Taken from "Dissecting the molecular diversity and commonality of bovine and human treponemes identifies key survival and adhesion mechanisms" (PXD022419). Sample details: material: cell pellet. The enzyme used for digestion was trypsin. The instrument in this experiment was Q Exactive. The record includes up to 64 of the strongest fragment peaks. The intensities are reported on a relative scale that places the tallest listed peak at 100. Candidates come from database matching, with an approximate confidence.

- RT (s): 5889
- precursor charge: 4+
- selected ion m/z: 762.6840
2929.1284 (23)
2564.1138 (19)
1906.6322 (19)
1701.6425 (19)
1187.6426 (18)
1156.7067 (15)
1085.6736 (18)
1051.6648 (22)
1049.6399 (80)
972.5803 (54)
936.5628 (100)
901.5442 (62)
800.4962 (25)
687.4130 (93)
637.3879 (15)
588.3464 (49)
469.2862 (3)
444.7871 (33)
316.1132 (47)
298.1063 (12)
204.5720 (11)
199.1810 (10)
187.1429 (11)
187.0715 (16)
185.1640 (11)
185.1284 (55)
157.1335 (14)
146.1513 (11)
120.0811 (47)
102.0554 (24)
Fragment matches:
588.35 → y5
687.41 → y6 +V
800.50 → y7 +L
901.54 → y8 +T
972.58 → y9 +A
1085.67 → y10 +L
1156.71 → y11 +A
185.13 → b2 +IA
936.56 → b9
1049.64 → b10 +I
157.13 → a2
187.07 → int. EG
316.11 → int. AED
102.06 → imm E
Ranking:
1. IAQSGRPLLIIAEDVEGEALATLVVNSLR | good, 90%
Modifications: none
Calculated mass: 3046.7026 Da
Mass error: +1.4 ppm
Bonds covered: 10 of 28
Protein: Chaperonin GroEL (groL, A0A0B7GQ81)
Residues: 239-267
Precursor neutral mass: 3046.707 Da
Order not shown by the fragments: I1-A2, Q3-L9, I11-E18, V25-R29